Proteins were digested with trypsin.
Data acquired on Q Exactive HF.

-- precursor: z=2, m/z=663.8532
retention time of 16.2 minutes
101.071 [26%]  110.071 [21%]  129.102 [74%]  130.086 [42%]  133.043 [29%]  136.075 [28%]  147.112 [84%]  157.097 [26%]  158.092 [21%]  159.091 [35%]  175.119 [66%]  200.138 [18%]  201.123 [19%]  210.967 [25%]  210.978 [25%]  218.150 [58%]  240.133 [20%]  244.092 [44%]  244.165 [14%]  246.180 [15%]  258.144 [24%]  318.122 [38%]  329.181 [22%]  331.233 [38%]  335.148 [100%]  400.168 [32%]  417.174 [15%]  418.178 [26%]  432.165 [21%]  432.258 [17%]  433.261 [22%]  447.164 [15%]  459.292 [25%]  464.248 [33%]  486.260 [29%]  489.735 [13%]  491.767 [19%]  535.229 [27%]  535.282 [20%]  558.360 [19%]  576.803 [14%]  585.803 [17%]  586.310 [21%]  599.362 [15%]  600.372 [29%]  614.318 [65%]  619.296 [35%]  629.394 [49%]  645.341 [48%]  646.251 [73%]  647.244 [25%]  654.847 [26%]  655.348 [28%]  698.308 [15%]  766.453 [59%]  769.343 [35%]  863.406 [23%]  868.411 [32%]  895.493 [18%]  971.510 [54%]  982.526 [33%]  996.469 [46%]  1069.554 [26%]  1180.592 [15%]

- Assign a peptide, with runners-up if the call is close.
  VGTSSEHAVQLAK, probability 99%

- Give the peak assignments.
  147.112 -> y1+, 129.102 -> a2+, 614.318 -> y12++, 766.453 -> y7+, 218.150 -> y2+, 629.394 -> y6+, 996.469 -> b10+, 130.086 -> y1-NH3+, 331.233 -> y3+, 769.343 -> b8+, 982.526 -> y9+, 868.411 -> b9+, 655.348 -> p-H2O++ isotope, 1069.554 -> y10+, 157.097 -> b2+, 101.071 -> immonium Q, 654.847 -> p-H2O++, 459.292 -> y4+, 258.144 -> b3+, 586.310 -> y11++ isotope, 110.071 -> immonium H, 535.282 -> y10++, 240.133 -> b3-H2O+, 491.767 -> y9++, 558.360 -> y5+, 201.123 -> y2-NH3+, 895.493 -> y8+, 200.138 -> y2-H2O+, 585.803 -> y11++, 698.308 -> b7+, 1180.592 -> b12+, 576.803 -> y11-H2O++, 489.735 -> b10-H2O++

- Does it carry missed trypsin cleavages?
  It has none.

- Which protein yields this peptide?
  Uncharacterized protein LOC116291913 (LOC116291913, A0A6P8HGN3, Actinia tenebrosa), residues 49 to 61.

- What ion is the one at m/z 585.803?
  The ion observed at m/z 585.803 is y11++. It represents the last 11 residues (TSSEHAVQLAK), charge 2+.